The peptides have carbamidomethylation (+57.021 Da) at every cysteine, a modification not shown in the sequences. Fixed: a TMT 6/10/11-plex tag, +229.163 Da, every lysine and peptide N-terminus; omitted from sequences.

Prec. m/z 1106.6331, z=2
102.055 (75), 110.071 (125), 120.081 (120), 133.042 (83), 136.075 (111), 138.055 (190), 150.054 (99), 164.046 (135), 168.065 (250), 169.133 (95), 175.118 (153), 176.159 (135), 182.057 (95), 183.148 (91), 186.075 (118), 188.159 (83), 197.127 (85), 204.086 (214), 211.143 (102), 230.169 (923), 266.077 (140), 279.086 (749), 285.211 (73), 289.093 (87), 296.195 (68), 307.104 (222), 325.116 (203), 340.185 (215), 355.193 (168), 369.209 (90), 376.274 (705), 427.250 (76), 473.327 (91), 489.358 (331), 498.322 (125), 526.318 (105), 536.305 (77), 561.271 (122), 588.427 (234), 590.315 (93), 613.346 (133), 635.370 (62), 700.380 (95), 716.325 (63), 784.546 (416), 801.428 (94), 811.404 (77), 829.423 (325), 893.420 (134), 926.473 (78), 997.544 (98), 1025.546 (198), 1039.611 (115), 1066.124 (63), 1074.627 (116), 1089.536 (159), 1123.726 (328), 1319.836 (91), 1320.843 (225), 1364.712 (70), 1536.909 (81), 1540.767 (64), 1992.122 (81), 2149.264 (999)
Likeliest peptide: M[Oxidation]NVSSEPVPLEPVVIK, probability 90%
PTMs: oxidation on M1
Elemental formula: C94[13C]8H172N20[15N]2O29S
Explained intensity: 44%
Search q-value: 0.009
Protein: Ubiquitin fusion degradation protein 1 homolog (NEMVEDRAFT_v1g189007, A7SET4)
Location: 237-252
Measured neutral mass: 2211.252 Da
Order not shown by the fragments: M1-V3, S4-E6, P7-V8, P9-E11, P12-V13
Interpreted peaks:
102.055 75 immonium E
110.071 125 none
120.081 120 none
133.042 83 none
136.075 111 none
138.055 190 none
150.054 99 none
164.046 135 none
168.065 250 none
169.133 95 none
175.118 153 none
176.159 135 none
182.057 95 none
183.148 91 none
186.075 118 none
188.159 83 none
197.127 85 none
204.086 214 none
211.143 102 none
230.169 923 intact tag
266.077 140 none
279.086 749 none
285.211 73 none
289.093 87 none
296.195 68 int. PVV
307.104 222 none
325.116 203 none
340.185 215 int. PLE
355.193 168 none
369.209 90 none
376.274 705 y1
427.250 76 b2-CH4SO
473.327 91 none
489.358 331 y2
498.322 125 none
526.318 105 b3-CH4SO
536.305 77 int. PVPLE
561.271 122 none
588.427 234 y3
590.315 93 b3
613.346 133 b4-CH4SO
635.370 62 int. PLEPVV
700.380 95 b5-CH4SO
716.325 63 none
784.546 416 y5
801.428 94 none
811.404 77 none
829.423 325 b6-CH4SO
893.420 134 b6
926.473 78 b7-CH4SO
997.544 98 none
1025.546 198 b8-CH4SO
1039.611 115 none
1066.124 63 none
1074.627 116 p-CH4SO++
1089.536 159 b8
1123.726 328 y8
1319.836 91 y10
1320.843 225 none
1364.712 70 none
1536.909 81 none
1540.767 64 none
1992.122 81 none
2149.264 999 none

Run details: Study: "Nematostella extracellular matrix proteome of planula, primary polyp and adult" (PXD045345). The sample comes from Nematostella vectensis. enzyme=trypsin. MS/MS acquired on Q Exactive.